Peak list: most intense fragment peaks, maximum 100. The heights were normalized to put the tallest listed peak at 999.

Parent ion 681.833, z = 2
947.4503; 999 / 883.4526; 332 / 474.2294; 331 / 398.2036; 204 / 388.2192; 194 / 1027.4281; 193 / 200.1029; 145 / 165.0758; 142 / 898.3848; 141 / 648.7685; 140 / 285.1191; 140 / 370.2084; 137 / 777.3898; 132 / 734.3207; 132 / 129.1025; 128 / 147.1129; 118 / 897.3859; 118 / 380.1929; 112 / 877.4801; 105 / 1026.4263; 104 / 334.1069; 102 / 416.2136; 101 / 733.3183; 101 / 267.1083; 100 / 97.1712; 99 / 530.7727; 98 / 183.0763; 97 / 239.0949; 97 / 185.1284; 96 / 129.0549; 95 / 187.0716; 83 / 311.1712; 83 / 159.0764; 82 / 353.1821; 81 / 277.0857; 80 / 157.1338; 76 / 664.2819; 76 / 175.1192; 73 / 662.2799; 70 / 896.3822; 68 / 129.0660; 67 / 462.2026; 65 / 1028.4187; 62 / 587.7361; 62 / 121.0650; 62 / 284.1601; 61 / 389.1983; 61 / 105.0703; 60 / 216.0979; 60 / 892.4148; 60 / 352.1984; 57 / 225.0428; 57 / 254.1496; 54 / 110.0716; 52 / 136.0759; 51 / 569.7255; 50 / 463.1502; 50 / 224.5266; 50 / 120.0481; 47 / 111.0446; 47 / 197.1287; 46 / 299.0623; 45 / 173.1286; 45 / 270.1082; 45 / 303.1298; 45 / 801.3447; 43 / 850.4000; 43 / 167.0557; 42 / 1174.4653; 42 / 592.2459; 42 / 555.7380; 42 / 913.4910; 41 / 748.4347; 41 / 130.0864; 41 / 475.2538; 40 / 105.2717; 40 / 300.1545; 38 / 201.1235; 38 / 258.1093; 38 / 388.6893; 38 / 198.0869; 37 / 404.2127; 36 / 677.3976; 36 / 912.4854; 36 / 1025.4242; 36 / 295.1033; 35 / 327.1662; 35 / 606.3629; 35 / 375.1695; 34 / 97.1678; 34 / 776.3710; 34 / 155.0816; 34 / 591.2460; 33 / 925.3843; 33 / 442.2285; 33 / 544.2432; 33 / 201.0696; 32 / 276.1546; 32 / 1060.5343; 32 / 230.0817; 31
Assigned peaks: 147.1129: y1 | 276.1546: y2 | 404.2127: y3 | 475.2538: y4 | 850.4000: y7 | 947.4503: y8 | 474.2294: y8++ | 1060.5343: y9 | 530.7727: y9++ | 129.0660: b2 | 216.0979: b3 | 303.1298: b4 | 416.2136: b5 | 129.1025: y1-H2O | 130.0864: y1-NH3 | 883.4526: y8-CH4SO | 442.2285: y8-CH4SO++ | 198.0869: b3-H2O | 285.1191: b4-H2O | 398.2036: b5-H2O | 388.2192: a5 | 544.2432: PEM(+15.99)VA internal
Putative peptide: AGSSLPEM(+15.99)VAQEK
ID confidence: confident
Mods: oxidation on M8 | Protein match: Dynactin subunit 1 (DCTN1-p150, P13496) | Location: 713-725

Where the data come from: In terms of species, the sample is from Drosophila melanogaster. The sample: strain: S2R+; material: cells; genotype: control knockdown (lacZ dsRNA). The proteins were cleaved with trypsin. Mass spectrometer: Q Exactive Plus. Fragmentation method: HCD.